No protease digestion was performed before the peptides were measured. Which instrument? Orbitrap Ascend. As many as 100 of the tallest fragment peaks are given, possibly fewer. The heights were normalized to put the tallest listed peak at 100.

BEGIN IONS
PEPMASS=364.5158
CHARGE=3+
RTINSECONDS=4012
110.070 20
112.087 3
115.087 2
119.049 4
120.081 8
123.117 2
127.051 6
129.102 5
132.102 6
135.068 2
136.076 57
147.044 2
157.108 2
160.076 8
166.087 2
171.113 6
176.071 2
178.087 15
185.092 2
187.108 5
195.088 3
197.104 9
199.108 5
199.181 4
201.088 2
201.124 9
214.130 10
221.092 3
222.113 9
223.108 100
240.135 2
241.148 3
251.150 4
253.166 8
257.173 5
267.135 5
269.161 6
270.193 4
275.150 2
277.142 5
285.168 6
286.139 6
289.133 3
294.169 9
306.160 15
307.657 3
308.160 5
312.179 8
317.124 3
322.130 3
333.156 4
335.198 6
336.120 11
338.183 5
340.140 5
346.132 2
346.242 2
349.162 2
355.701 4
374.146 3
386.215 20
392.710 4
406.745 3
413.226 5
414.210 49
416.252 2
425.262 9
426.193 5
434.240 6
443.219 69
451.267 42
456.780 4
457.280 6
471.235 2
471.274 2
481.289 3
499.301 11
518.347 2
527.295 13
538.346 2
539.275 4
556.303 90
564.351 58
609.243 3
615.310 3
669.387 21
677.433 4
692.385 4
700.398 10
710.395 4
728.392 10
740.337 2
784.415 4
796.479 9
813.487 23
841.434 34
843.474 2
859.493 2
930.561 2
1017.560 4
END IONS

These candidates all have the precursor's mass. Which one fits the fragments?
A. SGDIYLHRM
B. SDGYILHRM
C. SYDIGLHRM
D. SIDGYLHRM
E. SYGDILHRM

It's E: SYGDILHRM. Totals of matched b and y ions: 4 for A, 6 for B, 5 for C, 5 for D and 9 for E.

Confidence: 99%
Annotated peaks: {"immonium H": 110.070, "immonium R-NH3": 112.087, "immonium Y": 136.076, "int. YG": 221.092, "y3++": 222.113, "a2": 223.108, "int. LH": 251.150, "int. GDI": 286.139, "y2-NH3": 289.133, "int. HR": 294.169, "y2": 306.160, "y5++": 335.198, "int. YGD": 336.120, "y6++": 392.710, "y3-NH3": 426.193, "y3": 443.219, "y4-NH3": 539.275, "y4": 556.303, "y5": 669.387, "y6": 784.415, "y7": 841.434}